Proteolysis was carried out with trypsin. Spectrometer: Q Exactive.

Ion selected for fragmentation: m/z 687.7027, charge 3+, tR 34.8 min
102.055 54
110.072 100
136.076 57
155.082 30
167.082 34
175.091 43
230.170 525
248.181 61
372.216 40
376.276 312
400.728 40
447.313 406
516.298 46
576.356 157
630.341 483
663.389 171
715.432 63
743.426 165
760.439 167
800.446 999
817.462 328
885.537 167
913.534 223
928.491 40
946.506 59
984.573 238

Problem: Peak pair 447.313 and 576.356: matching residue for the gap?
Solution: Taking the difference yields 129.043, in agreement with glutamate (E), residue mass 129.043.

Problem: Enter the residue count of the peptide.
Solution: It contains 18 residues.

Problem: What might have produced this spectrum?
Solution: {"(+229.16)-GAGTGGLGLAMEGPSEAK(+229.16)": "very strong, 99%"}

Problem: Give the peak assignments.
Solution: [(800.45, "b8"), (230.17, "cleaved tag"), (630.34, "b6"), (447.31, "y2"), (817.46, "y6"), (376.28, "y1"), (984.57, "b10"), (913.53, "b9"), (663.39, "y4"), (885.54, "a9"), (760.44, "y5"), (743.43, "b7"), (576.36, "y3"), (715.43, "a7"), (946.51, "y7"), (102.06, "immonium E"), (516.30, "b4"), (928.49, "y7-H2O"), (155.08, "int(GP)")]